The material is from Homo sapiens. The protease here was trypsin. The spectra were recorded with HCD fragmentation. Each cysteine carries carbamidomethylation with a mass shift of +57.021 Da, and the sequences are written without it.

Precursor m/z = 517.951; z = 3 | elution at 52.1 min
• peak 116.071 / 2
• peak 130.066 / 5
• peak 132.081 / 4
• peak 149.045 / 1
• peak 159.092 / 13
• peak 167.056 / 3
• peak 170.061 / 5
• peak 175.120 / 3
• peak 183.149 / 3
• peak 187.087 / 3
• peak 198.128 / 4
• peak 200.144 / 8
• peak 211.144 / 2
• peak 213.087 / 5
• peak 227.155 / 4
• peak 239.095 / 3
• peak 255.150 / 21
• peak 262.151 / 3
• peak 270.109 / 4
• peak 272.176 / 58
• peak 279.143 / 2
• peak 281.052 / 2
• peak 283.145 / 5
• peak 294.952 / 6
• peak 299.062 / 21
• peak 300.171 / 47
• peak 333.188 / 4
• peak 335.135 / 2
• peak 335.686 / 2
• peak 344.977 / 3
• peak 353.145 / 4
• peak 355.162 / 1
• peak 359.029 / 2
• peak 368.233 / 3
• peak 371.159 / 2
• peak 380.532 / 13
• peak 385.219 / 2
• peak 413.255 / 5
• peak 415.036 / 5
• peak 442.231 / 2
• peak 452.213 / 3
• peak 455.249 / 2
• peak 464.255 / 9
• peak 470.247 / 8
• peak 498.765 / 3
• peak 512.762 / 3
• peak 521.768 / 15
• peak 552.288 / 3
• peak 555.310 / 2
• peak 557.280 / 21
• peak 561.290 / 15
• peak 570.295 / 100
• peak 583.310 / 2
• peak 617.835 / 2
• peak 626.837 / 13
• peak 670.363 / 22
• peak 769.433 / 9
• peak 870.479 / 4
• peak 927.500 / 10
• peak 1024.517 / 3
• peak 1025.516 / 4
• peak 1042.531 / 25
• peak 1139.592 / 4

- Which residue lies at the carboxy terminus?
  Arginine, symbol R.

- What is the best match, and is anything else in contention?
  WLLPN[+0.9840]GTVLSHASR, 99%

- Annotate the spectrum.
  159.092 [immonium W] | 175.120 [y1] | 183.149 [internal LP-CO] | 211.144 [internal LP] | 213.087 [internal PN[+0.9840]] | 262.151 [y2] | 270.109 [internal PN[+0.9840]G] | 272.176 [a2] | 279.143 [y5²⁺] | 300.171 [b2] | 333.188 [y3] | 335.686 [y6²⁺] | 371.159 [internal PN[+0.9840]GT] | 380.532 [y11³⁺] | 385.219 [y7²⁺] | 413.255 [b3] | 455.249 [y9-H2O²⁺] | 464.255 [y9²⁺] | 470.247 [y4] | 512.762 [y10-H2O²⁺] | 521.768 [y10²⁺] | 557.280 [y5] | 561.290 [y11-H2O²⁺] | 570.295 [y11²⁺] | 583.310 [internal PN[+0.9840]GTVL] | 617.835 [y12-H2O²⁺] | 626.837 [y12²⁺] | 670.363 [y6] | 769.433 [y7] | 870.479 [y8] | 927.500 [y9] | 1024.517 [y10-H2O] | 1025.516 [y10-H2O 13C] | 1042.531 [y10] | 1139.592 [y11]